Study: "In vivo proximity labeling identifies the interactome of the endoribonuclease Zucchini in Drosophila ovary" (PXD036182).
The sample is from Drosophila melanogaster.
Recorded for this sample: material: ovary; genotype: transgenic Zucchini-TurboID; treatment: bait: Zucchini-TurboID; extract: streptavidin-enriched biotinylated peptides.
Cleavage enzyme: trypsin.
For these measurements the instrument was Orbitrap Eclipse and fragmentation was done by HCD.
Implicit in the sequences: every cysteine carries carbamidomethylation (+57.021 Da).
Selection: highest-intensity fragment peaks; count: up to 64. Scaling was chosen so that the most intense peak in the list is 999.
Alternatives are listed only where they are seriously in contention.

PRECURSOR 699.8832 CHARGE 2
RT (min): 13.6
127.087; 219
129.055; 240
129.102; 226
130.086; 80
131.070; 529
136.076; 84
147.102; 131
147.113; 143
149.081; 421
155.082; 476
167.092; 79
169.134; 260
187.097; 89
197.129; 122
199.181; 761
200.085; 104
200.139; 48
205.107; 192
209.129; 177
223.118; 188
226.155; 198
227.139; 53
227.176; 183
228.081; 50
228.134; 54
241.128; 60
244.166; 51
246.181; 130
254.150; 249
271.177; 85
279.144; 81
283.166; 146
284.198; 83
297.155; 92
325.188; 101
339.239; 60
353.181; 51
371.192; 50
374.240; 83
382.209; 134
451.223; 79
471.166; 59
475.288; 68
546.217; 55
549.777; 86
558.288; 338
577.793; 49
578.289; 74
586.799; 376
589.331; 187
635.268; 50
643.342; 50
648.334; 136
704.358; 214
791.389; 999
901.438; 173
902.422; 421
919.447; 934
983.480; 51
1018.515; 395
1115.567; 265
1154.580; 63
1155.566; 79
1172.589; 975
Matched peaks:
m/z 147.113: y1+ +K
m/z 246.181: y2+ +V
m/z 374.240: y3+ +Q
m/z 475.288: y4+ +T
m/z 589.331: y5+ +N
m/z 704.358: y6+ +D
m/z 791.389: y7+ +S
m/z 919.447: y8+ +Q
m/z 1018.515: y9+ +V
m/z 1115.567: y10+ +P
m/z 558.288: y10++
m/z 1172.589: y11+ +G
m/z 586.799: y11++
m/z 643.342: y12++ +I
m/z 227.176: b2+ +LI
m/z 284.198: b3+ +G
m/z 129.102: y1-H2O+
m/z 130.086: y1-NH3+
m/z 901.438: y8-H2O+
m/z 902.422: y8-NH3+
m/z 451.223: y8-H2O++
m/z 549.777: y10-NH3++
m/z 1154.580: y11-H2O+
m/z 1155.566: y11-NH3+
m/z 577.793: y11-H2O++
m/z 578.289: y11-NH3++
m/z 199.181: a2+
m/z 127.087: GP-CO internal
m/z 155.082: GP internal
m/z 169.134: PV-CO internal
m/z 197.129: PV internal
m/z 200.139: VQ-CO internal
m/z 228.134: VQ internal
m/z 254.150: GPV internal
m/z 325.188: PVQ internal
m/z 382.209: GPVQ internal
Possible sequences:
* LIGPVQSDNTQVK	99%
PTMs: none
Monoisotopic mass: 1397.7514 Da
Backbone bonds with an ion: 12 of 12
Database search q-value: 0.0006
From protein: Extracellular superoxide dismutase [Cu-Zn] (Sod3, Q7JR71)
Taxon: Drosophila melanogaster
Neutral mass: 1397.752 Da